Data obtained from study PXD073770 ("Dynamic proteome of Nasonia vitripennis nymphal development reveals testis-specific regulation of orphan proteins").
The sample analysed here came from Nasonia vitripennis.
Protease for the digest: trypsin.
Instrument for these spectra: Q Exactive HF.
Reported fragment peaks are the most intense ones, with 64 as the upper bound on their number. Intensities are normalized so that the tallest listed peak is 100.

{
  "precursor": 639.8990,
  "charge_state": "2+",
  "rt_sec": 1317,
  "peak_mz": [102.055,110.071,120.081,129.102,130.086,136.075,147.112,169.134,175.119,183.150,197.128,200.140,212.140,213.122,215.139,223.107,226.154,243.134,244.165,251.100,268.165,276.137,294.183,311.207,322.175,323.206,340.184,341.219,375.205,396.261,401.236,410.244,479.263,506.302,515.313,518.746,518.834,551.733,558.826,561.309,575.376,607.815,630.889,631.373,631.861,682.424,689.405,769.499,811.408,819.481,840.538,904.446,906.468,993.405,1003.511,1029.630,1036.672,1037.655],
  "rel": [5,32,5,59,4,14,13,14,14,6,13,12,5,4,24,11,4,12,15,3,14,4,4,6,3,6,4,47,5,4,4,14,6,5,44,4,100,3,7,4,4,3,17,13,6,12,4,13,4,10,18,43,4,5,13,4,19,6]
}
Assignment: ELPVAKPIKGAR, probability 98%
Modifications: none
Chemical formula: C58H103N17O15
Intensity explained: 31%
Backbone bonds with an ion: 6 of 11
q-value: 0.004
Protein match: Cytoplasmic aconitate hydratase (A0A7M7TAC9)
Protein positions: 658-669
Taxon: Nasonia vitripennis
Observed mass: 1277.783 Da
Assigned peaks: 175.119 y_1 +R | 769.499 y_7 | 840.538 y_8 +A | 518.834 y_10++ +PV | 575.376 y_11++ +L | 243.134 b_2 +EL | 340.184 b_3 +P | 322.175 b_3-H2O | 102.055 a_1 | 215.139 a_2 | 630.889 precursor-H2O++ | 268.165 int PVA | 396.261 int PVAK